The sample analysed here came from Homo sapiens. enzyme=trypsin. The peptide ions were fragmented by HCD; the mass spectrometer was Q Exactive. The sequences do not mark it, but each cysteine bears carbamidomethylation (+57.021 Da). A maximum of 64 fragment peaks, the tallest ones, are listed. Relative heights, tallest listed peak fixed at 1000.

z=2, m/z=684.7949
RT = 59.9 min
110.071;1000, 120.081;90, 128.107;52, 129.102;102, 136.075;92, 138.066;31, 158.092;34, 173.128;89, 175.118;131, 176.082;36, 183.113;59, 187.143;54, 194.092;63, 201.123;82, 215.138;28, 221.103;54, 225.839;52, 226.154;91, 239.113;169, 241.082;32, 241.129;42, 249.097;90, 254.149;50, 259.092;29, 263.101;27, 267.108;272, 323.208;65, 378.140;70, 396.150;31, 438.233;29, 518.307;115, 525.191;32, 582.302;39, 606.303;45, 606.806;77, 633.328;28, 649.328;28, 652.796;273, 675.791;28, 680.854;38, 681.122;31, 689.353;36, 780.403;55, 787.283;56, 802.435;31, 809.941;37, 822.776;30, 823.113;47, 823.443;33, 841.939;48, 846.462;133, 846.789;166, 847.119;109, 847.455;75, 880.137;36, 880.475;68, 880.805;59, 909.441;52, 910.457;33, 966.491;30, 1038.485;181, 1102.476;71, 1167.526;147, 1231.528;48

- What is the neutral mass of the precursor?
  With 1.00728 as the proton mass, (m/z − 1.00728) × 2 = 1367.575 Da.

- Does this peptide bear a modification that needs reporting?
  Yes. Present: oxidation on M9.

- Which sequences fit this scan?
  HEEEFDLFM(ox)R 0.99

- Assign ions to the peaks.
  175.118 → y1
582.302 → y4
1102.476 → y8
1231.528 → y9
267.108 → b2
396.150 → b3
525.191 → b4
787.283 → b6
158.092 → y1-NH3
518.307 → y4-CH4SO
633.328 → y5-CH4SO
780.403 → y6-CH4SO
909.441 → y7-CH4SO
1038.485 → y8-CH4SO
1167.526 → y9-CH4SO
249.097 → b2-H2O
378.140 → b3-H2O
239.113 → a2
652.796 → parent-CH4SO 2+
675.791 → parent-H2O 2+
241.082 → int EE-H2O
259.092 → int EE
263.101 → int FD
110.071 → Imm-H
120.081 → Imm-F

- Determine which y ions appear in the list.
  y1, y4, y8 and y9.

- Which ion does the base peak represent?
  What appears at m/z 110.071 is Imm-H, namely the immonium ion of histidine.